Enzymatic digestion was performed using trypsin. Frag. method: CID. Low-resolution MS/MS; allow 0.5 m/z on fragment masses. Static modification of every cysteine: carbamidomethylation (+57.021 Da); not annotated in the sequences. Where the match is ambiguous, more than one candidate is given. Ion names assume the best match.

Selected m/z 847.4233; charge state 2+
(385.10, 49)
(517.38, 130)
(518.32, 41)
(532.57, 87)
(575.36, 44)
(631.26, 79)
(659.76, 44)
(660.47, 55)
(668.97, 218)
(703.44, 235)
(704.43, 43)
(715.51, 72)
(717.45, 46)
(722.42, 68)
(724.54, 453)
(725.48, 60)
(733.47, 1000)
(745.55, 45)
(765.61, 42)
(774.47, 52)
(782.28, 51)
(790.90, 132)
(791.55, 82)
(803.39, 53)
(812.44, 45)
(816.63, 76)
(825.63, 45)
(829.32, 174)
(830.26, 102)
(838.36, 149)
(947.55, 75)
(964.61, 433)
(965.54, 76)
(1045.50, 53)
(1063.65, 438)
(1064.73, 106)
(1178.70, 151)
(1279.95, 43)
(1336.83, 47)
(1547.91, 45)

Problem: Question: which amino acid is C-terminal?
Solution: Lysine, K.

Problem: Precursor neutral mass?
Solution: First m/z − 1.00728, then × 2: 1692.832 Da.

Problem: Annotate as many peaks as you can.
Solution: 517.38 = y4+ | 703.44 = y6+ +GE | 964.61 = y8+ +NF | 1063.65 = y9+ +V | 532.57 = y9++ | 1178.70 = y10+ +D | 1336.83 = y12+ +GT | 668.97 = y12++ | 733.47 = y13++ +E | 790.90 = y14++ +D | 631.26 = b6+ | 1547.91 = b14+ | 774.47 = b14++ | 947.55 = y8-NH3+ | 1045.50 = y9-H2O+ | 724.54 = y13-H2O++ | 838.36 = precursor-H2O++ | 518.32 = y4+ isotope | 704.43 = y6+ isotope | 965.54 = y8+ isotope | 1064.73 = y9+ isotope

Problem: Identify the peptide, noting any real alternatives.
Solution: IDEGTDVNFGELTRK (confidence 99%)